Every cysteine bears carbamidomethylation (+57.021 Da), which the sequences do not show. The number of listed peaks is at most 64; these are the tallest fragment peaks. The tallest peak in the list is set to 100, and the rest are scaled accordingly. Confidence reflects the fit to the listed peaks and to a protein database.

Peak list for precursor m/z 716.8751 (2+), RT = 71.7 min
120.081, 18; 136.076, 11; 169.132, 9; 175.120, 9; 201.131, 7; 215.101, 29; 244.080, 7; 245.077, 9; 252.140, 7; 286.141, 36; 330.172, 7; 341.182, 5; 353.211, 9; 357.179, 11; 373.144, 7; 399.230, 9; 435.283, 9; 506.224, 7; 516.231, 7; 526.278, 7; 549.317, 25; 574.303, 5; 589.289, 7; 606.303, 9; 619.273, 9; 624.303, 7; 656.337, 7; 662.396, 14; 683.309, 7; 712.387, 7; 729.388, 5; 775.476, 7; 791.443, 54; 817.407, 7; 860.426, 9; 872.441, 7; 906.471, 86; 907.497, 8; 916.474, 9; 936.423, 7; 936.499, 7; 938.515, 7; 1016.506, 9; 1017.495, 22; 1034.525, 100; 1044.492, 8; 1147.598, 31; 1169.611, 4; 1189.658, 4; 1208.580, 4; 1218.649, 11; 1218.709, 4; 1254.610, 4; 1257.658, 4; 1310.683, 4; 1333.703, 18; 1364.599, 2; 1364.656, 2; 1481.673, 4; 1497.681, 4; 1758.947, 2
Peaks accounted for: 175.12 = y1 +R | 549.32 = y4 +NFL | 662.40 = y5 +I | 791.44 = y6 +E | 906.47 = y7 +D | 1034.53 = y8 +Q | 1147.60 = y9 +L | 574.30 = y9 2+ | 1218.65 = y10 +A | 215.10 = b2 +VD | 286.14 = b3 +A | 399.23 = b4 +L | 1016.51 = y8-H2O | 1017.50 = y8-NH3 | 624.30 = b6-H2O | 245.08 = internal DE | 357.18 = internal LQD | 120.08 = immonium F
Top candidate: VDALQDEINFLR [firm, 99%]
PTMs: none | Formula: C63H101N17O21 | Calculated monoisotopic mass: 1431.7358 Da | Error: -0.1 ppm | Matched intensity: 63% | Measured neutral mass: 1431.736 Da | Order not fixed by the main ion series: V1-D2, N9-L11

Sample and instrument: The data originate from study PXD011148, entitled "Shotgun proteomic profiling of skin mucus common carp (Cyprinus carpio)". Sample source (organism): Cyprinus carpio. Digestion was done with trypsin. Tandem mass spectra were obtained on TripleTOF 5600.